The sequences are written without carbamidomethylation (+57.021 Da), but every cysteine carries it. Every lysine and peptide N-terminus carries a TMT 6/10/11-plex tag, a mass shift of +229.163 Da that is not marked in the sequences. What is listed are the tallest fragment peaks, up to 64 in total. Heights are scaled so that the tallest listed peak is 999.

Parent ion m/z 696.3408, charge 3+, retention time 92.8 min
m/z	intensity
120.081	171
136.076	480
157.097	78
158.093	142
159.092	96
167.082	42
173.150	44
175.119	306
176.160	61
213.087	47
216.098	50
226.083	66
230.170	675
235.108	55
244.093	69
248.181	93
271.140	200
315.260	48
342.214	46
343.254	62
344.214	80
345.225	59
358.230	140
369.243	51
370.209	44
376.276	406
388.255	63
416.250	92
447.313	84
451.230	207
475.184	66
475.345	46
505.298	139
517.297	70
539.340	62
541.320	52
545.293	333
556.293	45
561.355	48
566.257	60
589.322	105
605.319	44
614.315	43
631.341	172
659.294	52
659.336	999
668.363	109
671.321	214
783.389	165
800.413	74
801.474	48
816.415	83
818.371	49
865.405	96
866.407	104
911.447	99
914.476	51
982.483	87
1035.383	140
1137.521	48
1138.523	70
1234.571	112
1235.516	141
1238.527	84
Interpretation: WENPPPSNAGLEDFER, secure
Mods: only the fixed ones
Theoretical neutral mass: 2085.9959 Da
Matched intensity: 46%
Backbone bonds with an ion: 9 of 15
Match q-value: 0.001
Taxon: Mus musculus
Measured neutral mass: 2086.001 Da
Marked peaks: y_1 = 175.12, y_3 = 451.23, y_4 = 566.26, y_7 = 865.41, y_10 = 1137.52, y_11 = 1234.57, b_1 = 416.25, b_2 = 545.29, b_3 = 659.34, y_1-NH3 = 158.09, a_1 = 388.26, a_2 = 517.30, a_3 = 631.34, imm(F) = 120.08, imm(W) = 159.09, tag ion = 230.17, y_7 13C = 866.41

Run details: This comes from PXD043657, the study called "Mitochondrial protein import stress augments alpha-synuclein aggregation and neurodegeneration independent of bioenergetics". The specimen is from Mus musculus. Sample conditions: material: spinal cord, Triton X-100 insoluble fraction; extract: 0.5% Triton X-100 insoluble fraction. Cleaved with trypsin. Instrument = Orbitrap Fusion Lumos.